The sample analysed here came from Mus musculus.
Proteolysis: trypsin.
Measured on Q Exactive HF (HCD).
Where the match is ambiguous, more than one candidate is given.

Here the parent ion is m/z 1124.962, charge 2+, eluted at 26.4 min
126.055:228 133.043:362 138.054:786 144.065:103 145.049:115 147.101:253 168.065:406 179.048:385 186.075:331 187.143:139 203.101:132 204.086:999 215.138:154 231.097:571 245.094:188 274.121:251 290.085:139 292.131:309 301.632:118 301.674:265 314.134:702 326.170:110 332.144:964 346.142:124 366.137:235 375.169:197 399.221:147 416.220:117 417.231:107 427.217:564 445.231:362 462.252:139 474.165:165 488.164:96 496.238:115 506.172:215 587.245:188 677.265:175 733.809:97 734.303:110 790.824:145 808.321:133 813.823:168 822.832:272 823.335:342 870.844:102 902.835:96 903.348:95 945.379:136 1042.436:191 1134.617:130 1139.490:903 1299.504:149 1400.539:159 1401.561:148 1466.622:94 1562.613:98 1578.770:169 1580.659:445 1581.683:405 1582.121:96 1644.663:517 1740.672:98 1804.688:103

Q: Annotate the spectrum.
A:
179.05  y1 +C[Carbamidomethyl]
292.13  y2 +L
808.32  y6
945.38  y7 +H
1042.44  y8 +P
1139.49  y9 +P
1299.50  y10 +C[Carbamidomethyl]
1644.66  y13 +PM[Oxidation]T
822.83  y13^2+
1804.69  y14 +C[Carbamidomethyl]
231.10  b2 +TE
332.14  b3 +T
445.23  b4 +L
274.12  y2-18
1580.66  y13-64
813.82  y13-18^2+
314.13  b3-18
427.22  b4-18
587.25  b5-18
203.10  a2
417.23  a4
187.14  internal TL-28
215.14  internal TL
245.09  internal PM[Oxidation]
346.14  internal PM[Oxidation]T
375.17  internal TLC[Carbamidomethyl]
506.17  internal C[Carbamidomethyl]PM[Oxidation]T
133.04  immonium C(cam)
823.34  y13^2+ iso1

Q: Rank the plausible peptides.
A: TETLC[Carbamidomethyl]PM[Oxidation]TC[Carbamidomethyl]PPHSHYELC[Carbamidomethyl] (strong, 90%) / TETLC[Carbamidomethyl]P[Oxidation]MTC[Carbamidomethyl]PPHSHYELC[Carbamidomethyl] (very weak, 10%)
Localization is not certain.

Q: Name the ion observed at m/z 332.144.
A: The signal at m/z 332.144 corresponds to b3, namely the first 3 residues (TET), charge 1+.